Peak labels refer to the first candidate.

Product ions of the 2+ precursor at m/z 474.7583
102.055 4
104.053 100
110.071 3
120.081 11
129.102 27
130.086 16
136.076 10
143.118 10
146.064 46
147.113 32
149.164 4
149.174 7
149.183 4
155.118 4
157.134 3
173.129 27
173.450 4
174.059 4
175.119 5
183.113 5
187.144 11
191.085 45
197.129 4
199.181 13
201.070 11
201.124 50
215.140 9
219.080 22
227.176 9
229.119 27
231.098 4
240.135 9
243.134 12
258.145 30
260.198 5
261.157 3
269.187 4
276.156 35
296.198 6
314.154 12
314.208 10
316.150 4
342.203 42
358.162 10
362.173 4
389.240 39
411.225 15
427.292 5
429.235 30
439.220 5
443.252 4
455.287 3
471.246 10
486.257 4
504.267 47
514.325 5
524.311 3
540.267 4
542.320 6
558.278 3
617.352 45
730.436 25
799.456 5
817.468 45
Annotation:
104.053 M immonium
201.124 internal-SL
504.267 y4
191.085 a2
617.352 y5
817.468 y7
342.203 internal-LLD
389.240 y3
276.156 y2
147.113 y1
429.235 internal-SLLD
258.145 y2-18
229.119 internal-LD
173.129 internal-SL-28
129.102 y1-18
730.436 y6
219.080 b2
130.086 y1-17
199.181 internal-LL-28
314.154 b3-18
243.134 internal-LE
201.070 b2-18
471.246 internal-LDLE
358.162 internal-DLE
314.208 internal-SLL
227.176 internal-LL
215.140 internal-LE-28
296.198 internal-SLL-18
183.113 internal-SL-18
799.456 y7-18
102.055 E immonium
486.257 y4-18
455.287 internal-LLDL
Top candidate: MSLLDLEK (99%)
Modified residues: none
Formula: C41H73N9O14S
Cleavages seen: 7 of 7
Protein: DNA mismatch repair protein MutL (mutL, D5RD84)
Position in protein: 625-632
Measured neutral mass: 947.502 Da

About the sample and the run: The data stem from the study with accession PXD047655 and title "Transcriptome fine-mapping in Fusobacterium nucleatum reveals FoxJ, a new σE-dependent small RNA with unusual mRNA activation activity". The sample was taken from Fusobacterium nucleatum subsp. nucleatum ATCC 23726. The sample: strain: ATCC 23726; material: cells; genome: NZ_CP028109.1. Peptides were produced with trypsin as the protease. The measurements used Orbitrap Fusion as the mass spectrometer and HCD for fragmentation.